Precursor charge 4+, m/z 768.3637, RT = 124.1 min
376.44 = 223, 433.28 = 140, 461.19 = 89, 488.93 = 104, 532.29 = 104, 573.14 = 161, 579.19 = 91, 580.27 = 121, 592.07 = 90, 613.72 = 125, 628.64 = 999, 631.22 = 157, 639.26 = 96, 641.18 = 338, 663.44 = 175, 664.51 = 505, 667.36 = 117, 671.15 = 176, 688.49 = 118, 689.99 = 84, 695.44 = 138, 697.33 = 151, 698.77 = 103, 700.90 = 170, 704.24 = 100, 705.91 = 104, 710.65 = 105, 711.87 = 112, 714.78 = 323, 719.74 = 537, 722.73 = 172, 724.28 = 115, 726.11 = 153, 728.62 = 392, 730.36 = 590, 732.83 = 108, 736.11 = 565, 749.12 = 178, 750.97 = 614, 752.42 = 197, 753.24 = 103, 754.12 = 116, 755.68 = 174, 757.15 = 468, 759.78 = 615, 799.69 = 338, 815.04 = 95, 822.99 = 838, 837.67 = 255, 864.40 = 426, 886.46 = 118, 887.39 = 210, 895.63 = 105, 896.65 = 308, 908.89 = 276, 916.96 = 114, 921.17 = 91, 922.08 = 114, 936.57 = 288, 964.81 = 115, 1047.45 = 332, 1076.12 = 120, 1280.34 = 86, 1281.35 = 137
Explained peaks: 376.44 -> y6^2, 628.64 -> y10^2, 728.62 -> y12^2, 573.14 -> b3, 799.69 -> b12-H2O^2
Best match: [TMT6plex]-EDVSNFDDEFTSEAPILT[Phospho]PPREPR 0.90
PTMs: a TMT 6/10/11-plex tag on the N-terminus and phosphorylation on T18
Share of listed intensity explained: 14%
Cleavages seen: 4 of 23
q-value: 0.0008
Protein match: Serine/threonine-protein kinase N2 (Pkn2, Q8BWW9)
Location: 940-963

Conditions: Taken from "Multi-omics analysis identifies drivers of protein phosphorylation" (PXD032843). The specimen is from Mus musculus. The sample: strain: Collaborative Cross strains (mixed in multiplex); material: liver; treatment: fasted 6 hours; extract: Fe-NTA phosphopeptide enrichment; multiplexed samples: male and female mice of 58 Collaborative Cross strains plus pooled reference. The proteins underwent trypsin digestion. The experiment used CID for fragmentation. Low-resolution MS/MS; allow 0.5 m/z on fragment masses.